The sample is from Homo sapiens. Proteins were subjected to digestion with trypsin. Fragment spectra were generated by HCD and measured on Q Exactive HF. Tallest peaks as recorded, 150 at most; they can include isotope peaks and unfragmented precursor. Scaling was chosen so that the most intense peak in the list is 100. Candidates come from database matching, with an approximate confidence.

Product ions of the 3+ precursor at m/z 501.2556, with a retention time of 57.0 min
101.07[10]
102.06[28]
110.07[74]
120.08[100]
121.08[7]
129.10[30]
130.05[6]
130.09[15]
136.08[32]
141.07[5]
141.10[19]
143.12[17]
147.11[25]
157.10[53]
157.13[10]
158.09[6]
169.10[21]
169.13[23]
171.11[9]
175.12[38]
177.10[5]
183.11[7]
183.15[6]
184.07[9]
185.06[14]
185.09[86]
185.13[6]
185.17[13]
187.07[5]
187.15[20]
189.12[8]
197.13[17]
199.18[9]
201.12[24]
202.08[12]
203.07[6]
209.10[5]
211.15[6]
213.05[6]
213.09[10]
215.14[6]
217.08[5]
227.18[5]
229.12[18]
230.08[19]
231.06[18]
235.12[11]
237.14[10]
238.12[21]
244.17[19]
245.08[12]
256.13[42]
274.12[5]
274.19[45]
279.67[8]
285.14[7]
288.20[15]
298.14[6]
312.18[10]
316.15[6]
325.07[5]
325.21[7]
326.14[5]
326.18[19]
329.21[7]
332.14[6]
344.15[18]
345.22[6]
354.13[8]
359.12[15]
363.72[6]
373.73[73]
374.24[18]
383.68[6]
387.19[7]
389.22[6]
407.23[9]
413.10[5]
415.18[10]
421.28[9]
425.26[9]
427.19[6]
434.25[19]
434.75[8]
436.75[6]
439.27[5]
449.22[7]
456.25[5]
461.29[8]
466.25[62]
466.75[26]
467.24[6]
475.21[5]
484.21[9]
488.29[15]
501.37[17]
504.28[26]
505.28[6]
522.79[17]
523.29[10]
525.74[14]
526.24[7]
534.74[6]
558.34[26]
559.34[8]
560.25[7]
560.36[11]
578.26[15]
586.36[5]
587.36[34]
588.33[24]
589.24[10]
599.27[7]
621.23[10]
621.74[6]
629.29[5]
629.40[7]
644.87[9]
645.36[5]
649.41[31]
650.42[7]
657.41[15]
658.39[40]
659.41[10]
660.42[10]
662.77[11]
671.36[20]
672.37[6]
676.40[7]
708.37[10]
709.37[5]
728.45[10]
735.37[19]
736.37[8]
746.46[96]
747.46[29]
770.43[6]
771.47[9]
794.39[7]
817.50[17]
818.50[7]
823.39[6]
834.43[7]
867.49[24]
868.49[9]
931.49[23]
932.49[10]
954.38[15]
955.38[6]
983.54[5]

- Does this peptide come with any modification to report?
  Affirmative: oxidation on M8.

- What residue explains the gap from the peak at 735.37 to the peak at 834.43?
  Here the gap is 99.06, a match for valine (V) with its residue mass of 99.07.

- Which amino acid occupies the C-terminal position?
  Residue: arginine (R).

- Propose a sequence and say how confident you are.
  * NDEVLPVM(ox)YIHR	high, 99%

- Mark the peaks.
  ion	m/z
y1	175.12
y2	312.18
y3	425.26
y4	588.33
y5	735.37
y6	834.43
y7	931.49
y7²⁺	466.25
y8²⁺	522.79
b2	230.08
b3	359.12
y1-NH3	158.09
y5-CH4SO	671.36
y6-CH4SO	770.43
y7-CH4SO	867.49
y7-CH4SO²⁺	434.25
b2-NH3	213.05
a2	202.08
imm(E)	102.06
imm(H)	110.07
imm(Y)	136.08
y7-CH4SO²⁺ iso1	434.75
y7²⁺ iso1	466.75
y8²⁺ iso1	523.29
y5-CH4SO iso1	672.37
y5 iso1	736.37
y7-CH4SO iso1	868.49
y7 iso1	932.49
Further peaks fit a co-eluting peptide: HPDVEVDGFSELR [z=3] - b2 235.12, y2 288.20, b4 449.22, y4 504.28, b5 578.26, y6 708.37, y7 823.39